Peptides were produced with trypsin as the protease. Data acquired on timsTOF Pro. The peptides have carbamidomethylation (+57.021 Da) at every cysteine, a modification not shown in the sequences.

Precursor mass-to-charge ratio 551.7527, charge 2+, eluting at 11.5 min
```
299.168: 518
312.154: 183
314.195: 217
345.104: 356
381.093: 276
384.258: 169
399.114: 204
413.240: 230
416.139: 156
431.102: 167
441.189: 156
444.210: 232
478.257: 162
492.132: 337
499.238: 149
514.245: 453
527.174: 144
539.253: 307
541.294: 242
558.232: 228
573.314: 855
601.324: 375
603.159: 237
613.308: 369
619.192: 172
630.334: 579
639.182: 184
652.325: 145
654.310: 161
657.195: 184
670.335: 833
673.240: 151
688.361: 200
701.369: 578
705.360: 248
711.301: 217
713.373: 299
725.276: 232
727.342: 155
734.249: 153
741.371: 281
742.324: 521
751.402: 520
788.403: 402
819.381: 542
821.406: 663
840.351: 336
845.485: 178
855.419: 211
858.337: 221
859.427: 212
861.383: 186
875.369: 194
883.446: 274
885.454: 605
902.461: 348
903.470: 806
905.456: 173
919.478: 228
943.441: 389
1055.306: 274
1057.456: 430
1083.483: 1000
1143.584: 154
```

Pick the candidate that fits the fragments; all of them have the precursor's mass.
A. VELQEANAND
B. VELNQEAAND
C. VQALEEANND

Option C.

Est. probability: 0.99
Fragment ions:
m/z 670.335: b6
m/z 299.168: b3
m/z 345.104: y3-NH3
m/z 713.373: a7
m/z 741.371: b7
m/z 541.294: b5
m/z 858.337: y8-NH3
m/z 855.419: b8
m/z 875.369: y8
m/z 416.139: y4-NH3
m/z 673.240: y6-H2O
m/z 652.325: b6-H2O